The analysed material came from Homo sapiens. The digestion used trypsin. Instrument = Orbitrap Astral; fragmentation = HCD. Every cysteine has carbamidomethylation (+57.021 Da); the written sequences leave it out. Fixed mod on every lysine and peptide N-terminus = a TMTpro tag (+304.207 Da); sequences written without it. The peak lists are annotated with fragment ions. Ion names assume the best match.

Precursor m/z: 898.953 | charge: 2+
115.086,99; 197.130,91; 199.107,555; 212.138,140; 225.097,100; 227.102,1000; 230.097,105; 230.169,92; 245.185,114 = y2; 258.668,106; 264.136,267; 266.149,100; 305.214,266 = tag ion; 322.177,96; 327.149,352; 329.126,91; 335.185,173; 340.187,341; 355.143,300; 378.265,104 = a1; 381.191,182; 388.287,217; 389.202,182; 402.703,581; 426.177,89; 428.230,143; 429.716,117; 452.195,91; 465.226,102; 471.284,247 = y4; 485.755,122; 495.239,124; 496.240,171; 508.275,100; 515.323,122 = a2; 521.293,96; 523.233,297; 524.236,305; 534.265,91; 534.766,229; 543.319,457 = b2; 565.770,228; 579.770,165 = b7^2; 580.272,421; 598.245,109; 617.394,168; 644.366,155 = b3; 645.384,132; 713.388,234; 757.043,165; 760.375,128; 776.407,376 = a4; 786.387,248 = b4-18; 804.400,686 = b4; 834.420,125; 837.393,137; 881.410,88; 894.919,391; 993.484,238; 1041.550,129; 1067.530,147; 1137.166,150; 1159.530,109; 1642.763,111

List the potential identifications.
THTCPPCPAPELL [99%]

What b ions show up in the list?
b2, b3, b4 and b7.